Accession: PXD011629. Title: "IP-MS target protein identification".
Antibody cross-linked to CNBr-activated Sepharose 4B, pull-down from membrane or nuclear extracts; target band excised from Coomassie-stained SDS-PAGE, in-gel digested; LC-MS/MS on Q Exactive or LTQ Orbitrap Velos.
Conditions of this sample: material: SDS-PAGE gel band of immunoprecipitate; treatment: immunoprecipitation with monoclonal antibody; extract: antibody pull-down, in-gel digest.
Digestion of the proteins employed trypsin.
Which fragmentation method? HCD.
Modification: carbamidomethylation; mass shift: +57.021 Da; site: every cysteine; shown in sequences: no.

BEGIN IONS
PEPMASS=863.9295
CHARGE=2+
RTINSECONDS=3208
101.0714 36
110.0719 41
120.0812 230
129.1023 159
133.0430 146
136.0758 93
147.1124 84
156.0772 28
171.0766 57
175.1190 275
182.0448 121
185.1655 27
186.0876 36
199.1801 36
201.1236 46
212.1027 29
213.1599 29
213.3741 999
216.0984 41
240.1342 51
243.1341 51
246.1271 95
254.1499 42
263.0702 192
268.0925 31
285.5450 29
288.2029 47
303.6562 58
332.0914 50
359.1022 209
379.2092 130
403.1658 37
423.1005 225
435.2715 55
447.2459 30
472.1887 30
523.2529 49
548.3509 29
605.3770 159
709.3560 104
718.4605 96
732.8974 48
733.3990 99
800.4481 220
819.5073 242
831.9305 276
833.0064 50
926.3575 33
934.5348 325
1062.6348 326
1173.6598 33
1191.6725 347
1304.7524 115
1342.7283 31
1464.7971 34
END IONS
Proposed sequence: DM(+15.99)CLEKDTLGLFLR (99%)
Molecular formula: C74H123N19O24S2; Calculated mass: 1725.8430 Da; Explained intensity: 54%; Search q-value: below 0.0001
Labelled peaks:
F immonium	120.0812
C(cam) immonium	133.0430
y1	175.1190
int LE	243.1341
b2	263.0702
y2	288.2029
b3-64	359.1022
int CLE	403.1658
b3	423.1005
y3	435.2715
b4-64	472.1887
y4	548.3509
y5	605.3770
y6	718.4605
y12^2	732.8974
y7	819.5073
prec-64^2	831.9305
y8	934.5348
y9	1062.6348
y10-18	1173.6598
y10	1191.6725
y11	1304.7524
y12	1464.7971